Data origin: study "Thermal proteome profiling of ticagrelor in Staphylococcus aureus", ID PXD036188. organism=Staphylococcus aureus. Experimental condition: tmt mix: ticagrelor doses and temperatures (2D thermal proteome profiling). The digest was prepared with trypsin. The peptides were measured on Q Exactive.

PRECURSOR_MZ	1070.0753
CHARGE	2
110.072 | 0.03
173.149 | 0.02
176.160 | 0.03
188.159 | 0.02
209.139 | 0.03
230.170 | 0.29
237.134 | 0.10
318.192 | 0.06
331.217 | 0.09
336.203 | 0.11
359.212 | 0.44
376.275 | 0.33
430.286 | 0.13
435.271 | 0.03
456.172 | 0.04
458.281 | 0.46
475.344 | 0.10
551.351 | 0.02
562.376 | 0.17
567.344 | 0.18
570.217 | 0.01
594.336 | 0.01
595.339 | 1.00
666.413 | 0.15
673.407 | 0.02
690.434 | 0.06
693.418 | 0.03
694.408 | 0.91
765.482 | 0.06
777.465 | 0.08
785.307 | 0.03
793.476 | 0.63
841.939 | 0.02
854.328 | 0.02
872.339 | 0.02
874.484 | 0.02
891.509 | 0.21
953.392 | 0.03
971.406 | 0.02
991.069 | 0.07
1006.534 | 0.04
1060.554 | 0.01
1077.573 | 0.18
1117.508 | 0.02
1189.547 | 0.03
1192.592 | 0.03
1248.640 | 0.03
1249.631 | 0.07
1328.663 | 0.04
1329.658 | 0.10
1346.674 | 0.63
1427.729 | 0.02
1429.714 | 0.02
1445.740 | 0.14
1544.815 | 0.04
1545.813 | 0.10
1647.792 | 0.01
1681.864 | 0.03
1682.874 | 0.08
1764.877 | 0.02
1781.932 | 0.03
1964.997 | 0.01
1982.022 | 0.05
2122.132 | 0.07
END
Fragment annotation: 376.28 (y1); 475.34 (y2); 562.38 (y3); 690.43 (y4); 777.47 (y5); 891.51 (y6); 1006.53 (y7); 1077.57 (y8); 1192.59 (y9); 1249.63 (y10); 1346.67 (y11); 1445.74 (y12); 1544.82 (y13); 1681.86 (y14); 359.21 (b1); 458.28 (b2); 595.34 (b3); 694.41 (b4); 793.48 (b5); 1248.64 (b10); 673.41 (y4-NH3); 874.48 (y6-NH3); 1060.55 (y8-NH3); 1328.66 (y11-H2O); 1329.66 (y11-NH3); 1427.73 (y12-H2O); 1647.79 (b14-NH3); 331.22 (a1); 430.29 (a2); 567.34 (a3); 666.41 (a4); 765.48 (a5); 209.14 (internal-VH-CO); 237.13 (internal-VH); 336.20 (internal-VHV); 435.27 (internal-VHVV); 456.17 (internal-PGDAD); 570.22 (internal-PGDADN); 110.07 (Imm-H); 230.17 (intact tag)
Best match: (+229.16)-EVHVVPGDADNSQSVK(+229.16) (99%)
PTMs: a TMT 6/10/11-plex tag on the N-terminus and a TMT 6/10/11-plex tag on K16; Calculated mass: 2138.1373 Da; Order taken from the database: none